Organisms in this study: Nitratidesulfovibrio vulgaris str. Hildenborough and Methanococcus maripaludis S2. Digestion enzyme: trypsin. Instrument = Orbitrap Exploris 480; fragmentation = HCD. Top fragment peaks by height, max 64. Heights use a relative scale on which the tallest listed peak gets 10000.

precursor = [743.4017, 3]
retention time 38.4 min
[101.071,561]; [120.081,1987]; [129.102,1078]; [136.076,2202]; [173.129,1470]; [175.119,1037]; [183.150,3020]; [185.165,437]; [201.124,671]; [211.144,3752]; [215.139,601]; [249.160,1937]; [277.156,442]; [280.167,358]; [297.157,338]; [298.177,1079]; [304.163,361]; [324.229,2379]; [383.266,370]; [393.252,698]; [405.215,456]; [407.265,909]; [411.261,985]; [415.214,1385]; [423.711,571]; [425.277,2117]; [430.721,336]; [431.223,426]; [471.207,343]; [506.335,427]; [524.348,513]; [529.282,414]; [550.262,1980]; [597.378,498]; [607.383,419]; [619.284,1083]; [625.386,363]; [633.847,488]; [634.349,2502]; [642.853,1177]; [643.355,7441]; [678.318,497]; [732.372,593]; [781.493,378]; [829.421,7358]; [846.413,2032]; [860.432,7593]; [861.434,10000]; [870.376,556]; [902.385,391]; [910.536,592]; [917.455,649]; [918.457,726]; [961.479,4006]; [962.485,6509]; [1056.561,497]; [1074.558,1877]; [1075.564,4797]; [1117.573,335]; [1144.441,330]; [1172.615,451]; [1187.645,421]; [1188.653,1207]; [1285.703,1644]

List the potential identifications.
1. IVKANALAEFDNIPLWEER - secure

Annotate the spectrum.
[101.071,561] [?]; [120.081,1987] [imm. F]; [129.102,1078] [?]; [136.076,2202] [?]; [173.129,1470] [?]; [175.119,1037] [y1]; [183.150,3020] [?]; [185.165,437] [a2]; [201.124,671] [?]; [211.144,3752] [?]; [215.139,601] [?]; [249.160,1937] [?]; [277.156,442] [?]; [280.167,358] [?]; [297.157,338] [?]; [298.177,1079] [?]; [304.163,361] [y2]; [324.229,2379] [b3-NH3]; [383.266,370] [?]; [393.252,698] [?]; [405.215,456] [?]; [407.265,909] [?]; [411.261,985] [?]; [415.214,1385] [y6(2+)]; [423.711,571] [?]; [425.277,2117] [?]; [430.721,336] [?]; [431.223,426] [?]; [471.207,343] [?]; [506.335,427] [?]; [524.348,513] [?]; [529.282,414] [?]; [550.262,1980] [?]; [597.378,498] [b6]; [607.383,419] [?]; [619.284,1083] [y4]; [625.386,363] [?]; [633.847,488] [?]; [634.349,2502] [?]; [642.853,1177] [?]; [643.355,7441] [?]; [678.318,497] [?]; [732.372,593] [y5]; [781.493,378] [b8]; [829.421,7358] [y6]; [846.413,2032] [?]; [860.432,7593] [?]; [861.434,10000] [?]; [870.376,556] [?]; [902.385,391] [?]; [910.536,592] [b9]; [917.455,649] [?]; [918.457,726] [?]; [961.479,4006] [?]; [962.485,6509] [?]; [1056.561,497] [?]; [1074.558,1877] [?]; [1075.564,4797] [?]; [1117.573,335] [?]; [1144.441,330] [?]; [1172.615,451] [?]; [1187.645,421] [?]; [1188.653,1207] [?]; [1285.703,1644] [?]
Likely co-fragmented peptide: SLPLLTPMSEIAGR (2+), giving b2 201.12, b3 298.18, b4 411.26, b5 524.35, y8 860.43, y9 961.48, y10 1074.56, y11 1187.65